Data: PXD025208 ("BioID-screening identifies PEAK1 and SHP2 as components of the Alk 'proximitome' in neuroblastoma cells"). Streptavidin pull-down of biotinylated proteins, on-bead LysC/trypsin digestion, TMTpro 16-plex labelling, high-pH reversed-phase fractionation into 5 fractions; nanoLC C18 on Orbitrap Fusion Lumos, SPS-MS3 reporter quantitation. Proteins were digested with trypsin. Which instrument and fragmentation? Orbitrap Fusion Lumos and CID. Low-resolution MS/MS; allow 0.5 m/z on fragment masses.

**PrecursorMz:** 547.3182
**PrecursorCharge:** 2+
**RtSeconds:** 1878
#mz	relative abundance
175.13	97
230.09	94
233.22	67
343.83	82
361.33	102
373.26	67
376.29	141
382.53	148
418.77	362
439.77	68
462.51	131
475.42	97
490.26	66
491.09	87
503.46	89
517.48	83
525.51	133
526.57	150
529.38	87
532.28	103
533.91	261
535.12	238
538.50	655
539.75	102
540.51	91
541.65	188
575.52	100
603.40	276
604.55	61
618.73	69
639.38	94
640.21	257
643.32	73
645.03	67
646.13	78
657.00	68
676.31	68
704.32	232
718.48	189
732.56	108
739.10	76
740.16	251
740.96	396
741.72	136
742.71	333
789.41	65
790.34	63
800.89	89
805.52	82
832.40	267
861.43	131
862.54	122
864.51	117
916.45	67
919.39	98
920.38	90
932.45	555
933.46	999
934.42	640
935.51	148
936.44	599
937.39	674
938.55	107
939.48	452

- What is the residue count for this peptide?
  Residues: 7.

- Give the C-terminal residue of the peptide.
  Arginine [R].

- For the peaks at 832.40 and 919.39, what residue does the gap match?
  Spacing 86.99 -> serine (S), residue mass 87.03.

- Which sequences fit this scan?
    (+304.21)-ANITQSR (0.95)

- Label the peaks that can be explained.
  538.50 (parent-H2O++), 603.40 (b3), 832.40 (b5), 704.32 (b4), 718.48 (y6), 376.29 (b1), 462.51 (a2), 575.52 (a3), 919.39 (b6), 175.13 (y1), 491.09 (y4), 373.26 (y3-NH3), 490.26 (b2)